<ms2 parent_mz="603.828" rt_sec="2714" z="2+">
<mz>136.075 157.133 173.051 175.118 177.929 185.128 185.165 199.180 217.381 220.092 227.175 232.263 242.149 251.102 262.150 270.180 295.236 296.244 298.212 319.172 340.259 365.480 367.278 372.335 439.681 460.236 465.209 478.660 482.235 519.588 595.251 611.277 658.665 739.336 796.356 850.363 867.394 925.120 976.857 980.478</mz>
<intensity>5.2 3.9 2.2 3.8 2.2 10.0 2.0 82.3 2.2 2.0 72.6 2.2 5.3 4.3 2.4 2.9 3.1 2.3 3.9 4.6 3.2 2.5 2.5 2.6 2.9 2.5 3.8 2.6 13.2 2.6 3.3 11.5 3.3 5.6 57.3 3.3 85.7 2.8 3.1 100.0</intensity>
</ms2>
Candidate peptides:
#1 LIIAGQEYGSR [near certain, 99%]
Modified residues: none
Chemical formula: C53H87N15O17
Monoisotopic mass: 1205.6404 Da
Matched intensity: 89%
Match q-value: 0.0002
Taxon: Candidatus Thiodictyon
Observed mass: 1205.641 Da
Residues the ladder does not order: none
Fragment matches: y1 at 175.118 | y2 at 262.150 | y3 at 319.172 | y4 at 482.235 | y5 at 611.277 | y6 at 739.336 | y7 at 796.356 | y8 at 867.394 | y9 at 980.478 | b2 at 227.175 | b3 at 340.259 | y4-NH3 at 465.209 | y8-NH3 at 850.363 | a2 at 199.180 | int(IA-CO) at 157.133 | int(IA) at 185.128 | int(IAG) at 242.149 | int(IIA) at 298.212 | Imm-Y at 136.075

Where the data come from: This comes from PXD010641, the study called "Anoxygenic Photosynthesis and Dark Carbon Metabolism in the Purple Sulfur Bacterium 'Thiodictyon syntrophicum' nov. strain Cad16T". Sampled organism(s): Candidatus Thiodictyon syntrophicum str. Cad16. Sample conditions: strain: Cad16T; genome: GCA_002813775.1; material: cells from in situ dialysis bag culture; medium: autotrophic Pfennig's medium II; setting: Lake Cadagno chemocline, in situ. Protein digestion was performed with trypsin. The measurements used Q Exactive as the mass spectrometer and HCD for fragmentation.